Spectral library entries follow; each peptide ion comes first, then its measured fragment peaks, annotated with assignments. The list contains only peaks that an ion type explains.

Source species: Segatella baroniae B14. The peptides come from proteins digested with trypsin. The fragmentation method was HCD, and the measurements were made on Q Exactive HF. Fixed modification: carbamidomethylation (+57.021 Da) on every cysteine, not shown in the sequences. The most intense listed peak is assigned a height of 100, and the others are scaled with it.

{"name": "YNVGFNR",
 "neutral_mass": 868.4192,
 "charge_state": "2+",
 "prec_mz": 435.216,
 "msms": [[72.081, 21, "imm(V)"], [87.056, 4, "imm(N)"], [112.087, 3, "imm(R-17)"], [120.081, 48, "imm(F)"], [136.076, 100, "imm(Y)"], [158.093, 3, "y1-17"], [175.119, 23, "y1"], [250.119, 7, "a2"], [261.087, 11, "b2-17"], [272.136, 6, "y2-17"], [278.113, 36, "b2"], [289.162, 4, "y2"], [493.251, 50, "y4"], [592.323, 31, "y5"], [689.333, 8, "y6-17"], [706.364, 12, "y6"]]}
Confidence: 99%

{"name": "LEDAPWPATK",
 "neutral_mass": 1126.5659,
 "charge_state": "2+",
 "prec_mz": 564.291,
 "msms": [[84.045, 3, "imm(E-18)"], [84.081, 4, "imm(K-17)"], [86.097, 82, "imm(L/I)"], [102.056, 8, "imm(E)"], [129.103, 5, "y1-18"], [130.087, 2, "y1-17"], [141.102, 1, "int(AP-28)"], [147.113, 5, "y1"], [159.077, 1, "int(DA-28)"], [159.092, 1, "imm(W)"], [169.097, 4, "int(AP)"], [187.072, 1, "int(DA)"], [215.139, 62, "a2"], [227.067, 2, "int(ED-18)"], [230.151, 3, "y2-18"], [243.134, 30, "b2"], [245.077, 5, "int(ED)"], [248.161, 11, "y2"], [256.145, 7, "int(PW-28)"], [270.145, 7, "int(PAT)"], [284.142, 13, "int(PW)"], [298.103, 2, "int(EDA-18)"], [316.115, 4, "int(EDA)"], [319.198, 4, "y3"], [340.149, 1, "b3-18"], [350.195, 9, "y6(2+)"], [355.176, 2, "int(APW)"], [358.161, 32, "b3"], [381.192, 1, "int(PWP)"], [398.241, 9, "y4-18"], [401.204, 3, "a4"], [416.251, 100, "y4"], [429.199, 2, "b4"], [452.232, 4, "int(APWP)"], [470.203, 2, "int(DAPW)"], [526.256, 1, "b5"], [553.279, 2, "int(PWPAT)"], [584.322, 2, "y5-18"], [602.331, 7, "y5"], [681.377, 2, "y6-18"], [699.384, 38, "y6"], [770.421, 13, "y7"], [867.438, 2, "y8-18"], [868.425, 1, "y8-17"], [885.448, 26, "y8"], [996.478, 3, "y9-18"], [1014.490, 7, "y9"]]}
Confidence: 99%

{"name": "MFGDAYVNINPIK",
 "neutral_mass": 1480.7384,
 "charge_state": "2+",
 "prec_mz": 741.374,
 "msms": [[104.053, 19, "imm(M)"], [120.081, 25, "imm(F)"], [129.102, 7, "y1-18"], [130.086, 4, "y1-17"], [136.076, 10, "imm(Y)"], [147.113, 8, "y1"], [183.149, 6, "int(PI-28)"], [211.144, 4, "int(PI)"], [228.134, 4, "int(NI)"], [235.108, 4, "int(AY)"], [244.093, 5, "int(GDA)"], [251.121, 100, "a2"], [279.116, 20, "b2"], [320.124, 21, "int(FGD)"], [325.187, 4, "int(INP)"], [336.137, 10, "b3"], [357.249, 36, "y3"], [377.182, 4, "int(YVN)"], [391.161, 9, "int(FGDA)"], [451.163, 8, "b4"], [454.266, 9, "y4-17"], [471.292, 27, "y4"], [584.380, 8, "y5"], [681.398, 4, "y6-17"], [698.420, 31, "y6"], [797.488, 39, "y7"], [960.551, 36, "y8"], [1031.588, 23, "y9"], [1146.613, 11, "y10"], [1203.636, 58, "y11"], [1350.708, 9, "y12"]]}
Confidence: 99%

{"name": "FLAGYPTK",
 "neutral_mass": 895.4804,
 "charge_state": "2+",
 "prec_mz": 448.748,
 "msms": [[70.066, 8, "imm(P)"], [74.061, 1, "imm(T)"], [84.081, 6, "imm(K-17)"], [86.097, 44, "imm(L/I)"], [120.081, 100, "imm(F)"], [129.103, 8, "y1-18"], [130.087, 5, "y1-17"], [136.076, 48, "imm(Y)"], [147.113, 12, "y1"], [157.134, 2, "int(LA-28)"], [171.113, 3, "int(PT-28)"], [181.097, 1, "int(PT-18)"], [185.129, 1, "int(LA)"], [199.108, 6, "int(PT)"], [230.150, 1, "y2-18"], [233.165, 59, "a2"], [242.149, 1, "int(LAG)"], [248.161, 5, "y2"], [261.160, 12, "b2"], [292.129, 3, "int(AGY)"], [327.203, 7, "y3-18"], [345.213, 49, "y3"], [389.180, 1, "int(AGYP)"], [508.278, 4, "y4"], [565.298, 8, "y5"], [618.323, 2, "y6-18"], [636.336, 37, "y6"], [732.367, 1, "b7-18"], [749.416, 4, "y7"]]}
Confidence: 99%

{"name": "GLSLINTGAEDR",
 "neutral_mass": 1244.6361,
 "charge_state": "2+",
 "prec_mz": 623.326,
 "msms": [[86.097, 46, "imm(L/I)"], [143.118, 40, "a2"], [158.092, 2, "y1-17"], [171.112, 29, "b2"], [173.128, 21, "int(LS-28)"], [175.119, 22, "y1"], [183.112, 2, "int(LS-18)"], [199.180, 7, "int(LI-28)"], [201.123, 17, "int(LS)"], [216.097, 2, "int(NT)"], [227.175, 3, "int(LI)"], [228.134, 4, "int(IN)"], [230.149, 1, "a3"], [240.134, 38, "b3-18"], [258.144, 43, "b3"], [273.118, 2, "y2-17"], [290.145, 13, "y2"], [296.196, 4, "int(LSL-18)"], [314.207, 4, "int(LSL)"], [329.181, 1, "int(INT)"], [343.233, 10, "a4"], [353.217, 39, "b4-18"], [371.228, 18, "b4"], [372.666, 3, "y7-18(2+)"], [419.187, 4, "y3"], [429.207, 4, "y8-18(2+)"], [429.703, 3, "y8-17(2+)"], [438.213, 1, "y8(2+)"], [456.317, 5, "a5"], [466.303, 2, "b5-18"], [484.313, 3, "b5"], [490.224, 5, "y4"], [529.272, 1, "y10-18(2+)"], [529.760, 1, "y10-17(2+)"], [530.216, 1, "y5-17"], [547.246, 32, "y5"], [630.282, 2, "y6-18"], [648.294, 30, "y6"], [744.326, 9, "y7-18"], [745.312, 18, "y7-17"], [762.336, 100, "y7"], [857.409, 4, "y8-18"], [858.396, 9, "y8-17"], [875.420, 61, "y8"], [988.503, 11, "y9"], [1057.530, 1, "y10-18"], [1058.515, 2, "y10-17"], [1075.536, 17, "y10"]]}
Confidence: 99%